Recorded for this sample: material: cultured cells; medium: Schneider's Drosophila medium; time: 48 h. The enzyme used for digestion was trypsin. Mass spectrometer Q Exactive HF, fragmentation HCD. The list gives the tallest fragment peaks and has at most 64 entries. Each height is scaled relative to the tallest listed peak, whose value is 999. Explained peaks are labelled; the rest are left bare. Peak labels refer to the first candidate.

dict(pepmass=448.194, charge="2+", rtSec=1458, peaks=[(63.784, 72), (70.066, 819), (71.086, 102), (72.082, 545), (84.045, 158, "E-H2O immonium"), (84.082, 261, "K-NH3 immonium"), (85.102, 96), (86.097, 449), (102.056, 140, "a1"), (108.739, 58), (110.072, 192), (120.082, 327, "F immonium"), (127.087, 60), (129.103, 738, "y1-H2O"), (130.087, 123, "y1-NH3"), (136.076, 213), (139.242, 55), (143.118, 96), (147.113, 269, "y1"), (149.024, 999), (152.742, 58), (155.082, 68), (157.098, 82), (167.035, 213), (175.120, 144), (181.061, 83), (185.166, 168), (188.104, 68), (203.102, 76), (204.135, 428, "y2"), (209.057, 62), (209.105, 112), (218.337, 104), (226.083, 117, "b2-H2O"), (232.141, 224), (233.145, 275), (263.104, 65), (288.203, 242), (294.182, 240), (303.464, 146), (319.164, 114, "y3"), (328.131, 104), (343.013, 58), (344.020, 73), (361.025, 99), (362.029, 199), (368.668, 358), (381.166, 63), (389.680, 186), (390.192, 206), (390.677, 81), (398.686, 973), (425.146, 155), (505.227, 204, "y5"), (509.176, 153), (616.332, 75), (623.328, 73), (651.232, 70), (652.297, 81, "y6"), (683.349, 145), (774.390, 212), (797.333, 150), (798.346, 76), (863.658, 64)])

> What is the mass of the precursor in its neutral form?
894.373 Da, i.e. (m/z − 1.00728) × 2.

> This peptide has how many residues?
8 residues in total.

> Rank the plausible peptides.
ENFDADGK
Certainty: 0.99
Close rivals: n/a